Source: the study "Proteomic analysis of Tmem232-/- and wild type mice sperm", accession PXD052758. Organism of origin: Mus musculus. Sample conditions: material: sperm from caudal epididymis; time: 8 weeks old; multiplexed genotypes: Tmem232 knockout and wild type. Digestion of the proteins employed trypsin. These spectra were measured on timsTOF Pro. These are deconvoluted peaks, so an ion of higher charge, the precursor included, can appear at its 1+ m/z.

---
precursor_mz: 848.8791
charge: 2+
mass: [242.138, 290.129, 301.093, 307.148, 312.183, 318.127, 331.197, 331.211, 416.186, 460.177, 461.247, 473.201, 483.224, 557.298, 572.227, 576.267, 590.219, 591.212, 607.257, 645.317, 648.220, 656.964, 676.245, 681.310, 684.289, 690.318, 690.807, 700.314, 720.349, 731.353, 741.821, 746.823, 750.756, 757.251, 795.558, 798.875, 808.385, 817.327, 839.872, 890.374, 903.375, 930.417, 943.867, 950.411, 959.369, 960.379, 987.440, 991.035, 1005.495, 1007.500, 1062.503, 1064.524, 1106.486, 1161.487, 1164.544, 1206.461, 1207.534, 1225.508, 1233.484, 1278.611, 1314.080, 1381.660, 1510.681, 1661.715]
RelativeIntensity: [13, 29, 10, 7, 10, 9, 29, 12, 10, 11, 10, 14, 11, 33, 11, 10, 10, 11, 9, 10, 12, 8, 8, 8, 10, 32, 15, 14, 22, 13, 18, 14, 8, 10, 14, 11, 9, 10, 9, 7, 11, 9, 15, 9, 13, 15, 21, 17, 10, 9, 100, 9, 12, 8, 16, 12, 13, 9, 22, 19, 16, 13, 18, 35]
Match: WMTN(deam)TGPTSYPEPSK - 0.50 / another sequence or form - 0.50
Precursor neutral mass: 1695.744 Da
Assignments:
y(10)	1062.50
y(5)	557.30
y(13)++	690.32
a(2)	290.13
y(3)	331.20
y(6)	720.35
y(14)	1510.68
b(9)-NH3	960.38
y(14)-H2O++	746.82
y(9)	1005.50
b(2)	318.13
p-H2O++	839.87
y(13)-H2O++	681.31
b(8)	890.37